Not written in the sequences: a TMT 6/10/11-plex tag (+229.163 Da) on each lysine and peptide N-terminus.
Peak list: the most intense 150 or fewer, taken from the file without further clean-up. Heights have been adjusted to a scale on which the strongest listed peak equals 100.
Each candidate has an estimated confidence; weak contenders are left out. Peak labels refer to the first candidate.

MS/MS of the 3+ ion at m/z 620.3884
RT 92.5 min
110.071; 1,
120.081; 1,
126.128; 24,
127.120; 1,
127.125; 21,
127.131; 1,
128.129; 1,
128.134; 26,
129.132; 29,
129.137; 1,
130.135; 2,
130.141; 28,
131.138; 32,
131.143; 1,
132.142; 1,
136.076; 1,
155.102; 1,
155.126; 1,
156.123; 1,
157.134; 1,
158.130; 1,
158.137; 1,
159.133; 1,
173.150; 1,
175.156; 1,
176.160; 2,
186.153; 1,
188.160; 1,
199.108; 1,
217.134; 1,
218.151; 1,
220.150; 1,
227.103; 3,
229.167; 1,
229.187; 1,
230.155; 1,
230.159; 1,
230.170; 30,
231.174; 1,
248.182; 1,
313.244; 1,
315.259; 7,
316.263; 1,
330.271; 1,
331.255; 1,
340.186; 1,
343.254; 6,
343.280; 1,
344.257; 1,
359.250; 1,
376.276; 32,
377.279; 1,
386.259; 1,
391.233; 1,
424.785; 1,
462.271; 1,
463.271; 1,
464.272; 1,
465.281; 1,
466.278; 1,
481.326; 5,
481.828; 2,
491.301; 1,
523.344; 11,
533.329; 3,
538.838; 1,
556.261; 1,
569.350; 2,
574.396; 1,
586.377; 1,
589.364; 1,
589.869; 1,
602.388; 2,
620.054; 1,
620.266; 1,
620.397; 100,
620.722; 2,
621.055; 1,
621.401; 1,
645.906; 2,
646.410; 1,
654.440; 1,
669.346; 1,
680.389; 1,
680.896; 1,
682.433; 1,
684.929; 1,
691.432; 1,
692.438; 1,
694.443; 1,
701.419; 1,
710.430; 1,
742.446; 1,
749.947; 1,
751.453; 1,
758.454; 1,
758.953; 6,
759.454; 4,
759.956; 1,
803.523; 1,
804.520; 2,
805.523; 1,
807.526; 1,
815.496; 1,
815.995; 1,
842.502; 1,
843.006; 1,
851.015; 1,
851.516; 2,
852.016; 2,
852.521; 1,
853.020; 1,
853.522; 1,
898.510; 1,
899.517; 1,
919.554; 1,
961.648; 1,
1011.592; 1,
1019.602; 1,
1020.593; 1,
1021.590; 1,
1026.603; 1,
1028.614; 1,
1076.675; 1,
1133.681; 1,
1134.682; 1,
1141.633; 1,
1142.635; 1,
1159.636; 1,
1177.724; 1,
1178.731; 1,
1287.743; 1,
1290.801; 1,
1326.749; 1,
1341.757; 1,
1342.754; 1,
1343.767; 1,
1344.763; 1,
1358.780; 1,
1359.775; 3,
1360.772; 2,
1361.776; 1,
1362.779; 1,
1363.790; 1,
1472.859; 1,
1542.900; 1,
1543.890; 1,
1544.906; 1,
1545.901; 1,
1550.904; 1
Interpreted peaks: y1 (376.276) | y2 (491.301) | y3^2 (424.785) | y4 (961.648) | y4^2 (481.326) | y5 (1076.675) | y5^2 (538.838) | y6 (1177.724) | y6^2 (589.364) | y7 (1290.801) | y7^2 (645.906) | y8^2 (710.430) | y9^2 (758.953) | b1 (343.254) | b3 (569.350) | b4 (682.433) | b6 (898.510) | b7 (1011.592) | b8^2 (684.929) | b9^2 (742.446) | y1-17 (359.250) | y8-18^2 (701.419) | y9-18^2 (749.947) | a1 (315.259) | a4 (654.440) | internal PE-28 (199.108) | internal PE (227.103) | internal PEI (340.186) | internal PEITD (556.261) | internal DLK (586.377) | internal PEITDL (669.346) | tag ion (230.170) | tag reporter (126.128) | tag reporter (127.120) | tag reporter (127.125) | tag reporter (127.131) | tag reporter (128.129) | tag reporter (128.134) | tag reporter (129.132) | tag reporter (129.137) | tag reporter (130.135) | tag reporter (130.141) | tag reporter (131.138) | tag reporter (131.143) | tag reporter isotope (132.142) | tag ion isotope (231.174) | a1 isotope (316.263) | b1 isotope (344.257) | y1 isotope (377.279) | y4^2 isotope (481.828) | y6^2 isotope (589.869) | y7^2 isotope (646.410) | y9^2 isotope (759.454) | y9^2 2nd isotope (759.956) | b6 isotope (899.517) | y6 isotope (1178.731)
Rank 1: LPEITDLKDK
Estimated confidence: 0.99
Modifications: only the fixed ones | Molecular formula: C76[13C]12H150N15[15N]3O24 | Calculated mass: 1858.1384 Da | Bonds covered: 9 of 9 | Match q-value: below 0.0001 | From protein: Spectrin alpha chain, erythrocytic 1 (SPTA1, P02549) | Protein positions: 1985-1994 | Observed mass: 1858.143 Da | Residues the ladder does not order: none

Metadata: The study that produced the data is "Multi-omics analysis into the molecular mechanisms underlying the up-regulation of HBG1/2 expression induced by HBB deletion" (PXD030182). Species of origin: Homo sapiens. Recorded for this sample: strain: HUDEP2; material: cells; mixed conditions: wild type and HBB knockout. Enzyme: trypsin. Note that the data were acquired on LTQ Orbitrap with HCD fragmentation.